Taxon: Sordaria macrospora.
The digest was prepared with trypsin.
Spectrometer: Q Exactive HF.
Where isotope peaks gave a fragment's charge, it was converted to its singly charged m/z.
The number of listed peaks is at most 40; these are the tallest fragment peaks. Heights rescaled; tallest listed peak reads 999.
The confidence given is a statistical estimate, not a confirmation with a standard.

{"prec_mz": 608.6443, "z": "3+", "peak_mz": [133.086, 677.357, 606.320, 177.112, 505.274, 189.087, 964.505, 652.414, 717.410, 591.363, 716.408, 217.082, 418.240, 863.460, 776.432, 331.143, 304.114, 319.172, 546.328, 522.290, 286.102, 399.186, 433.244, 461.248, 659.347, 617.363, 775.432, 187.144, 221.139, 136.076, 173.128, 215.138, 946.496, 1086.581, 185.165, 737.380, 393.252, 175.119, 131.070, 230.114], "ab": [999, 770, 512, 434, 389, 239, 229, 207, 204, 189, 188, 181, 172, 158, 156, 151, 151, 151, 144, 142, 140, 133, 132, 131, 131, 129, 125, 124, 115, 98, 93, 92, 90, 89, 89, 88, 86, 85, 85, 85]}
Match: SESILC(+57.02)GITSVATSVSGR - 99%
Modifications: carbamidomethylation on C6
Mass error: +0.9 ppm
Backbone bonds with an ion: 11 of 17
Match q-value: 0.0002
Observed mass: 1822.911 Da
Ion assignments: 677.357 -> y7, 606.320 -> y6, 505.274 -> y5, 189.087 -> a2, 964.505 -> y10, 217.082 -> b2, 418.240 -> y4, 863.460 -> y9, 776.432 -> y8, 331.143 -> internal LC(+57.02)G, 304.114 -> b3, 319.172 -> y3, 286.102 -> b3-H2O, 399.186 -> b4-H2O, 659.347 -> y7-H2O, 187.144 -> internal IT-CO, 215.138 -> internal IT, 946.496 -> y10-H2O, 175.119 -> y1